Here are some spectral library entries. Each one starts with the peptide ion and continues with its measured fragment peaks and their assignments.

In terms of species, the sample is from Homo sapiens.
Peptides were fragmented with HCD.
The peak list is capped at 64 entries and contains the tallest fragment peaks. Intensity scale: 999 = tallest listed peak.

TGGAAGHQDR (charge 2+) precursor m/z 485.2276
110.0716	35	imm H
131.0818	152	a2
141.0658	47	b2-H2O
154.0613	20	?
155.0815	18	?
158.0927	24	y1-NH3
159.0762	343	b2
171.0768	38	?
175.1190	497	y1
185.0919	32	?
186.0873	87	internal GGA
195.0880	49	internal GH
198.0873	112	b3-H2O
212.1028	25	?
213.9922	27	?
216.0977	729	b3
229.1281	32	?
242.1134	128	?
255.0180	25	?
257.1246	38	internal GGAA
259.1399	150	a4
266.1249	33	internal HQ
269.0981	21	?
269.1242	145	b4-H2O
278.1351	203	?
280.4219	21	?
281.9782	22	?
285.1581	23	?
287.1341	201	b4
290.1453	95	y2
295.1389	27	?
306.6449	136	y5²⁺
313.1491	46	?
323.1454	26	internal GHQ
340.1606	151	b5-H2O
342.1635	288	y6²⁺
358.1707	34	b5
377.6820	137	y7²⁺
379.1750	23	?
381.1505	28	internal HQD
388.6744	30	?
394.1840	44	internal AGHQ
397.1843	106	b6-H2O
406.1930	306	y8²⁺
406.6374	20	?
418.2047	363	y3
434.7033	240	y9²⁺
440.0604	26	?
454.9789	38	?
476.2235	46	prec-H2O²⁺
476.7221	121	?
496.9961	46	?
552.2516	37	b7
555.2625	443	y4
595.2630	36	y5-NH3
612.2841	999	y5
666.3010	30	y6-NH3
683.3205	944	y6
744.9675	33	?
754.3635	172	y7
795.3472	33	?
811.3828	266	y8
818.3239	27	?
868.4006	114	y9
Certainty: 99%

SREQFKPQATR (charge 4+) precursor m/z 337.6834
111.1664	27	?
111.1735	29	?
112.0875	49	imm R-NH3
115.0871	130	?
120.0809	168	imm F
129.0664	29	?
129.1024	897	?
129.1117	45	?
138.0665	45	?
143.1069	50	?
144.1021	37	?
158.0923	33	y1-NH3
175.1195	193	y1
178.0888	23	b3-H2O²⁺
185.0918	30	?
209.1032	91	?
219.6078	28	?
226.1189	110	internal PQ
226.1543	28	internal KP
227.1135	438	b2-NH3
231.1482	30	?
244.1407	231	b2
259.1426	39	y2-NH3
269.1412	37	?
276.1674	445	y2
277.6548	35	y5-H2O²⁺
278.1485	198	y5-NH3²⁺
278.8859	24	?
286.1524	35	internal RE
286.6610	211	y5²⁺
293.1431	144	?
320.4186	23	?
341.7062	36	y6-H2O²⁺
345.1895	51	a3
347.2036	358	y3
350.7110	188	y6²⁺
373.1825	33	b3
390.2098	343	?
403.5491	42	?
409.2184	44	?
419.7149	34	?
424.2440	36	y7²⁺
440.2253	135	?
458.2332	279	y4-NH3
475.2611	49	y4
479.7633	95	y8-NH3²⁺
480.2582	47	?
498.8705	28	?
501.2407	47	b4
519.2668	35	?
535.2715	33	?
537.2767	131	?
544.2792	30	y9-NH3²⁺
547.5038	30	?
554.3064	119	y5-H2O
555.2892	46	y5-NH3
572.3157	999	y5
586.2806	29	?
603.2893	26	?
613.2766	32	?
630.2983	33	b5-H2O
631.2986	34	?
648.3090	106	b5
823.5702	29	?
Certainty: 99%